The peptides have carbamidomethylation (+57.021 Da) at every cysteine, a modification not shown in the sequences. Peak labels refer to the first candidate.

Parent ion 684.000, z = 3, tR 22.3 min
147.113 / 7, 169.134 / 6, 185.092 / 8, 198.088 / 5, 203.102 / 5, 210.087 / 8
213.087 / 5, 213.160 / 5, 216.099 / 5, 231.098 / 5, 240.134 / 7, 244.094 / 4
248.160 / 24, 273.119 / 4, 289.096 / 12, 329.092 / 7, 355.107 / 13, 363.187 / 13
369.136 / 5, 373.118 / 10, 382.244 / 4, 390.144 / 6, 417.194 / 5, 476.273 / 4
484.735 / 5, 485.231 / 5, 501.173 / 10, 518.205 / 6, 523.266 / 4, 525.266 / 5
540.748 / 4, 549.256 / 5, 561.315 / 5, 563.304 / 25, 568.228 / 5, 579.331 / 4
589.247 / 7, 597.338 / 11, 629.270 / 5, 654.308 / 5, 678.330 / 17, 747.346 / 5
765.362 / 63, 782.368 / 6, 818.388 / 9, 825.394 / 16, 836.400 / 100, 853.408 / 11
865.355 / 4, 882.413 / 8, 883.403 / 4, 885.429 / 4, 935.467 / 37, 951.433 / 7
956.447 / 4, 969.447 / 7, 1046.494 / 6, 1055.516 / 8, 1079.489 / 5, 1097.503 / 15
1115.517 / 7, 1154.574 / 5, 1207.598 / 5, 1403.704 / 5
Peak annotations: 147.11 (y1), 248.16 (y2), 363.19 (y3), 476.27 (y4), 563.30 (y5), 678.33 (y6), 765.36 (y7), 836.40 (y8), 935.47 (y9), 1403.70 (y14), 231.10 (b2), 1115.52 (b10), 747.35 (y7-H2O), 818.39 (y8-H2O), 1046.49 (y10-NH3), 523.27 (y10-H2O++), 213.09 (b2-H2O), 373.12 (b3-H2O), 501.17 (b4-H2O), 629.27 (b5-H2O), 825.39 (b7-H2O), 882.41 (b8-H2O), 883.40 (b8-NH3), 969.45 (b9-H2O), 485.23 (b9-H2O++), 1097.50 (b10-H2O), 549.26 (b10-H2O++), 203.10 (a2), 198.09 (SQ-H2O internal), 216.10 (SQ internal), 273.12 (GSQ internal), 289.10 (CQ internal), 382.24 (KPVG internal), 390.14 (TCQ internal), 417.19 (CQK internal)
Possible sequences:
1) ETCQKPVGSQVASDSLDTK - 0.99
PTMs: only the fixed ones; Formula: C83H140N24O34S; Monoisotopic mass: 2048.9684 Da; Intensity explained: 72%; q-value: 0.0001; Protein: Uncharacterized protein (TGGT1_205320, S7W309); Position in protein: 188-206; Residues the ladder does not order: E1-T2, C3-K5, P6-Q10

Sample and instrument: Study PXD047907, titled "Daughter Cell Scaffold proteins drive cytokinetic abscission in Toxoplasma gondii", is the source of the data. This one is from Toxoplasma gondii GT1. Recorded for this sample: material: tachyzoites. The enzyme used for digestion was trypsin. The experiment used Q Exactive as its mass spectrometer.